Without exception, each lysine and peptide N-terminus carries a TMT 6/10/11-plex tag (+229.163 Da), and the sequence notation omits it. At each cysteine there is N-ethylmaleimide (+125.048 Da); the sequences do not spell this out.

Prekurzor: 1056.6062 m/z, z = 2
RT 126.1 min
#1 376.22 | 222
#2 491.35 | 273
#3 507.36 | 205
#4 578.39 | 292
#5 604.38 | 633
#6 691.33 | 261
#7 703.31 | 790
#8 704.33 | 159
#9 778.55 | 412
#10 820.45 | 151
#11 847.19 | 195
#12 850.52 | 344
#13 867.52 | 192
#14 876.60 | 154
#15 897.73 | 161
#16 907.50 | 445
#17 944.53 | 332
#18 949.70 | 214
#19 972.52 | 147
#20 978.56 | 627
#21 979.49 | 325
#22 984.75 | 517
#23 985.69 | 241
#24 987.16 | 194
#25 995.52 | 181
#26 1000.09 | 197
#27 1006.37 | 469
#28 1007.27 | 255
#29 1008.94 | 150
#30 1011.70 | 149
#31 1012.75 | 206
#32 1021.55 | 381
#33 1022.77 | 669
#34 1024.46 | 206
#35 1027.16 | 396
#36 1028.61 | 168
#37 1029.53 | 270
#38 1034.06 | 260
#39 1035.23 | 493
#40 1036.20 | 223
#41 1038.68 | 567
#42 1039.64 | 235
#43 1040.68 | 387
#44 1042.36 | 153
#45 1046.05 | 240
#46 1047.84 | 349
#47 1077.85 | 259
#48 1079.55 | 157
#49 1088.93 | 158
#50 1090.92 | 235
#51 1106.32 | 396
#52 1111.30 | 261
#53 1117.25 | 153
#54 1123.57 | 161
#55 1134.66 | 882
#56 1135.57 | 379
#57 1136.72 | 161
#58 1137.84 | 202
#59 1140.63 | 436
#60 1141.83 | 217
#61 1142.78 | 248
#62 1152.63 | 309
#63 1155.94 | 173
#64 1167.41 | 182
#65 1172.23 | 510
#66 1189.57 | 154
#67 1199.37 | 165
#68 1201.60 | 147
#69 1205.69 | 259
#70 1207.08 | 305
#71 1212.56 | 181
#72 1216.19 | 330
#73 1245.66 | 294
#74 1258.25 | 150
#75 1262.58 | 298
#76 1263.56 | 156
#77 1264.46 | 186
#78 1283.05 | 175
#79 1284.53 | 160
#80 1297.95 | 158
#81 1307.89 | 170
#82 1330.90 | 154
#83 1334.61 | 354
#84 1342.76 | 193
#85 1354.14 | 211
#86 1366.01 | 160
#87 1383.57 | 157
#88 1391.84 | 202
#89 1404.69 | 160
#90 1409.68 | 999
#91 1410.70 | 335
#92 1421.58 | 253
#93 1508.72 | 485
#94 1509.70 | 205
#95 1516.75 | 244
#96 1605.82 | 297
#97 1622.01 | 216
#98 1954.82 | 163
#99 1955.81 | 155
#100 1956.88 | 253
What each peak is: y1 +K at 376.22, y2 +M at 507.36, y3 +A at 578.39, y4 +I at 691.33, y5 +S at 778.55, y6 +E at 907.50, y7 +V at 1006.37, y9 +GA at 1134.66, y10 +Q at 1262.58, y11 +F at 1409.68, y12 +V at 1508.72, y13 +L at 1622.01, b2 +NF at 491.35, b3 +L at 604.38, b4 +V at 703.31, b5 +F at 850.52, b6 +Q at 978.56, b8 +GA at 1106.32, b9 +V at 1205.69, b10 +E at 1334.61, b11 +S at 1421.58, b13 +IA at 1605.82, y10-NH3 at 1245.66, b11-NH3 at 1404.69, b12-H2O at 1516.75, precursor-H2O++ at 1047.84, b4 M+1 at 704.33, b6 M+1 at 979.49, y7 M+1 at 1007.27, y9 M+1 at 1135.57, y10 M+1 at 1263.56, y11 M+1 at 1410.70, y12 M+1 at 1509.70
Likeliest peptide: NFLVFQGAVESIAMK (0.99)
Modifications: only the fixed ones
Formula: C92[13C]8H160N20[15N]2O25S
Theoretical neutral mass: 2111.1855 Da
Precursor mass error: +5.9 ppm
Intensity explained: 44%
Cleavages seen: 12 of 14
Protein match: Structural maintenance of chromosomes protein 1A (Smc1a, Q9CU62)
Organism: Mus musculus

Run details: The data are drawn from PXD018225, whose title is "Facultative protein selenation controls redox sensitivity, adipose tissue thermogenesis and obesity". Derived from Mus musculus. Digestion protease: trypsin. The fragmentation method was CID, and the measurements were made on LTQ Orbitrap Velos. Expect fragment mass errors of up to 0.5 m/z.